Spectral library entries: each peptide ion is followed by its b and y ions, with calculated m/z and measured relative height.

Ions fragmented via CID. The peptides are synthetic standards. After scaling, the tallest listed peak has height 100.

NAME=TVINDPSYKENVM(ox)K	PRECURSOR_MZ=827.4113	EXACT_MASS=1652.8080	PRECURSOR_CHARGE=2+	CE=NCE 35
|m/z|Int.|label|
|---:|---:|---:|
|294.148|6|y2|
|314.207|4|b3|
|393.217|2|y3|
|428.250|2|b4|
|464.234|1|y7++|
|507.260|7|y4|
|543.277|29|b5|
|556.276|18|y9++|
|574.285|1|b10++|
|613.790|4|y10++|
|631.307|2|b11++|
|636.302|8|y5|
|640.330|1|b6|
|670.811|18|y11++|
|680.841|4|b12++|
|727.353|60|y12++|
|727.362|60|b7|
|754.359|3|b13++|
|764.397|10|y6|
|776.887|5|y13++|
|890.425|5|b8|
|927.460|3|y7|
|1014.492|3|y8|
|1018.520|2|b9|
|1111.545|100|y9|
|1147.563|8|b10|
|1226.572|10|y10|
|1261.606|4|b11|
|1340.615|10|y11|
|1360.674|10|b12|
|1453.699|4|y12|
|1507.710|2|b13|
$$$$

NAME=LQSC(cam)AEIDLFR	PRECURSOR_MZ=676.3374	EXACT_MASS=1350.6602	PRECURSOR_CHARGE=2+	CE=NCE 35
|m/z|Int.|label|
|---:|---:|---:|
|242.150|17|b2|
|322.187|5|y2|
|329.182|5|b3|
|432.235|1|y7++|
|435.271|10|y3|
|489.213|2|b4|
|512.250|1|y8++|
|550.298|18|y4|
|555.766|6|y9++|
|560.250|4|b5|
|619.795|8|y10++|
|663.382|11|y5|
|689.292|2|b6|
|792.425|18|y6|
|802.376|6|b7|
|863.462|14|y7|
|917.403|6|b8|
|1023.493|15|y8|
|1030.487|5|b9|
|1110.525|100|y9|
|1177.556|4|b10|
|1238.583|1|y10|
$$$$

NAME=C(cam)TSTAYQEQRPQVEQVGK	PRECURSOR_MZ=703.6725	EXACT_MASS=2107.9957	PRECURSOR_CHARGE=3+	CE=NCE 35
|m/z|Int.|label|
|---:|---:|---:|
|204.134|1|y2|
|216.134|1|y4++|
|262.086|7|b2|
|280.656|1|y5++|
|303.203|1|y3|
|330.190|1|y6++|
|349.118|2|b3|
|394.219|1|y7++|
|431.261|1|y4|
|442.745|1|y8++|
|450.165|2|b4|
|520.796|11|y9++|
|521.202|11|b5|
|560.304|1|y5|
|584.825|12|y10++|
|613.267|5|b10++|
|649.347|14|y11++|
|659.372|2|y6|
|661.793|3|b11++|
|684.266|2|b6|
|713.376|14|y12++|
|787.431|1|y7|
|794.908|56|y13++|
|812.324|1|b7|
|830.426|40|y14++|
|839.878|1|b14++|
|880.950|31|y15++|
|884.484|7|y8|
|903.907|1|b15++|
|924.466|100|y16++|
|941.367|1|b8|
|953.442|1|b16++|
|974.990|5|y17++|
|981.952|1|b17++|
|1040.585|1|y9|
|1069.426|1|b9|
|1168.643|1|y10|
|1225.527|1|b10|
|1297.686|1|y11|
$$$$

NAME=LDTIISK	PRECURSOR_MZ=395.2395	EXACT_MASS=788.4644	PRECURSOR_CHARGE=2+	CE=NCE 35
|m/z|Int.|label|
|---:|---:|---:|
|147.113|3|y1|
|229.118|42|b2|
|230.660|1|y4++|
|234.145|9|y2|
|281.184|1|y5++|
|330.166|6|b3|
|338.697|1|y6++|
|347.229|14|y3|
|443.250|3|b4|
|460.313|8|y4|
|556.334|3|b5|
|561.361|100|y5|
|643.366|2|b6|
|676.388|27|y6|
$$$$

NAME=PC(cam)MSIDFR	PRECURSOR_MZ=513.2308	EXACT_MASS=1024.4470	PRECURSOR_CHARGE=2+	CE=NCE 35
|m/z|Int.|label|
|---:|---:|---:|
|175.119|1|y1|
|258.091|17|b2|
|275.653|1|y4++|
|319.169|1|y5++|
|322.187|100|y2|
|384.689|1|y6++|
|389.131|8|b3|
|437.214|5|y3|
|464.704|5|y7++|
|476.163|3|b4|
|550.298|4|y4|
|589.247|3|b5|
|637.330|19|y5|
|704.274|73|b6|
|768.371|39|y6|
|851.343|1|b7|
|928.402|9|y7|
$$$$

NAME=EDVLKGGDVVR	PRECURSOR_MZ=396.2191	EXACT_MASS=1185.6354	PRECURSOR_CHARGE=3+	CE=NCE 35
|m/z|Int.|label|
|---:|---:|---:|
|175.119|1|y1|
|187.132|5|y3++|
|244.645|4|y4++|
|245.077|4|b2|
|273.156|1|y5++|
|274.187|23|y2|
|293.166|1|b5++|
|301.666|16|y6++|
|321.676|1|b6++|
|344.145|1|b3|
|350.187|1|b7++|
|365.714|100|y7++|
|373.256|8|y3|
|422.256|56|y8++|
|457.229|1|b4|
|457.235|1|b9++|
|471.790|8|y9++|
|488.283|4|y4|
|529.304|1|y10++|
|545.304|2|y5|
|585.324|1|b5|
|602.326|1|y6|
|699.367|1|b7|
$$$$

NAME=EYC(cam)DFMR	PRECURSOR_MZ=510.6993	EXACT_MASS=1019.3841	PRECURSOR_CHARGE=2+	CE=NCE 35
|m/z|Int.|label|
|---:|---:|---:|
|175.119|30|y1|
|284.631|1|y4++|
|293.113|7|b2|
|306.159|67|y2|
|364.646|65|y5++|
|446.178|4|y6++|
|453.144|59|b3|
|453.228|59|y3|
|568.171|100|b4|
|568.255|100|y4|
|728.285|23|y5|
|846.280|4|b6|
|891.349|1|y6|
$$$$

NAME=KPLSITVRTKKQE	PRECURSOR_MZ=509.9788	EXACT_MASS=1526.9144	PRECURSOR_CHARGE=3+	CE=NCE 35
|m/z|Int.|label|
|---:|---:|---:|
|148.060|1|y1|
|226.155|1|b2|
|270.181|1|b5++|
|276.119|1|y2|
|317.182|1|y5++|
|339.239|1|b3|
|370.239|1|b7++|
|395.233|1|y6++|
|404.214|2|y3|
|426.271|1|b4|
|444.767|1|y7++|
|448.290|1|b8++|
|495.291|1|y8++|
|498.814|14|b9++|
|532.309|1|y4|
|539.355|1|b5|
|551.833|1|y9++|
|562.861|4|b10++|
|595.349|10|y10++|
|626.909|9|b11++|
|633.357|1|y5|
|640.403|1|b6|
|651.891|14|y11++|
|700.417|100|y12++|
|739.471|1|b7|
|789.458|1|y6|
|888.526|1|y7|
|989.574|1|y8|
|996.620|2|b9|
|1102.658|1|y9|
|1124.715|1|b10|
|1189.690|1|y10|
|1302.774|1|y11|
$$$$

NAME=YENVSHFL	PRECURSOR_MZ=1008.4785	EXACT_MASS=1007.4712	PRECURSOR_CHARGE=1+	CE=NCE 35
|m/z|Int.|label|
|---:|---:|---:|
|293.113|1|b2|
|407.156|2|b3|
|416.229|11|y3|
|503.261|12|y4|
|506.225|2|b4|
|593.257|2|b5|
|602.330|3|y5|
|716.373|13|y6|
|730.315|34|b6|
|845.415|1|y7|
|877.384|100|b7|
$$$$

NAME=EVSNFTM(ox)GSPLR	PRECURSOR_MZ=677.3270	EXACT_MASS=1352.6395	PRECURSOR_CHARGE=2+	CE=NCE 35
|m/z|Int.|label|
|---:|---:|---:|
|229.118|2|b2|
|288.203|1|y2|
|316.150|2|b3|
|385.256|100|y3|
|389.200|1|y7++|
|430.193|3|b4|
|462.734|5|y8++|
|472.288|15|y4|
|519.755|9|y9++|
|529.309|46|y5|
|563.271|53|y10++|
|577.262|16|b5|
|777.392|68|y7|
|825.345|6|b7|
|882.366|3|b8|
|924.461|24|y8|
|969.398|20|b9|
|1038.504|10|y9|
|1066.451|1|b10|
|1125.536|24|y10|
|1179.535|6|b11|
|1224.604|1|y11|
$$$$

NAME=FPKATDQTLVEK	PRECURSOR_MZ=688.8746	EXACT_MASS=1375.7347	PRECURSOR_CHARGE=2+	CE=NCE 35
|m/z|Int.|label|
|---:|---:|---:|
|245.128|2|b2|
|276.155|6|y2|
|359.211|1|y6++|
|373.223|7|b3|
|375.224|5|y3|
|444.261|7|b4|
|445.224|3|b8++|
|467.248|2|y8++|
|488.308|4|y4|
|545.308|3|b5|
|551.301|1|b10++|
|566.814|100|y10++|
|589.356|4|y5|
|615.340|38|y11++|
|615.822|38|b11++|
|660.335|25|b6|
|717.414|29|y6|
|788.394|2|b7|
|832.441|5|y7|
|889.441|2|b8|
|933.489|22|y8|
|1002.525|7|b9|
|1004.526|37|y9|
|1101.594|18|b10|
|1132.621|17|y10|
|1229.674|3|y11|
|1230.636|11|b11|
$$$$